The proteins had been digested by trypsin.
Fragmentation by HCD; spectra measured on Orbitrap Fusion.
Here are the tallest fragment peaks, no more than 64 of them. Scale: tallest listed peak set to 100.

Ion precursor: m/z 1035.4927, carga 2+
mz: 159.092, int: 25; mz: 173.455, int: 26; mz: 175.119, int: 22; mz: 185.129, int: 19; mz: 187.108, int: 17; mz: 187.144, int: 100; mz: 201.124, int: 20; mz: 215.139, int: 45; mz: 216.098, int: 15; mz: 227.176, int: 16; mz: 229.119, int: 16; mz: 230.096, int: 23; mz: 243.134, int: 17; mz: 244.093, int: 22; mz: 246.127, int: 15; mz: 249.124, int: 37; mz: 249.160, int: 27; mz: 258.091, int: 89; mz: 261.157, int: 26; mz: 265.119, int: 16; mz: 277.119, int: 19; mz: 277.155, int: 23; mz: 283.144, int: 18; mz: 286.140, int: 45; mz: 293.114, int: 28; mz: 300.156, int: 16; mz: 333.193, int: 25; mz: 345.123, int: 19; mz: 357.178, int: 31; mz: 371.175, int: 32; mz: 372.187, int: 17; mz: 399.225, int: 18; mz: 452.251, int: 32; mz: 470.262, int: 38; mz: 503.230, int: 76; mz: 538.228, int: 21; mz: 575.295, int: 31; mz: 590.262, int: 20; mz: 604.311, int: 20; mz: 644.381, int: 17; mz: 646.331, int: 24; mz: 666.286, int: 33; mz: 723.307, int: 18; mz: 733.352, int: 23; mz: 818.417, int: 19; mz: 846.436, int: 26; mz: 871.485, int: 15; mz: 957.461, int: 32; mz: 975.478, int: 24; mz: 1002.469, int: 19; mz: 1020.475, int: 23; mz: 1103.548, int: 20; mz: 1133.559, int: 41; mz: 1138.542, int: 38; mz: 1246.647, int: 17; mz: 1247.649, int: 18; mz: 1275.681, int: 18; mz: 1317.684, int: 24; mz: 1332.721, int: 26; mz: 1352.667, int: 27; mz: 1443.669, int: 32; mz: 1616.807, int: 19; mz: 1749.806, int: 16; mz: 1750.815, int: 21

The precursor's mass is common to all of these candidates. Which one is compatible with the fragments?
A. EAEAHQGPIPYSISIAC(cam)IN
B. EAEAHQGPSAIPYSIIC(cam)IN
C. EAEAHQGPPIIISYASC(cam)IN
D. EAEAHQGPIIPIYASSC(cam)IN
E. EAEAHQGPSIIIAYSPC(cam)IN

E
Matched b and y ions per candidate: 3 for A, 3 for B, 3 for C, 3 for D and 9 for E.

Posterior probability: 0.90
Assignments: 229.119 y2-NH3, 503.230 y4, 538.228 b5, 590.262 y5, 666.286 b6, 723.307 b7, 1002.469 b10-H2O, 1020.475 b10, 1133.559 b11, 1246.647 b12, 1247.649 b12 iso1, 1317.684 b13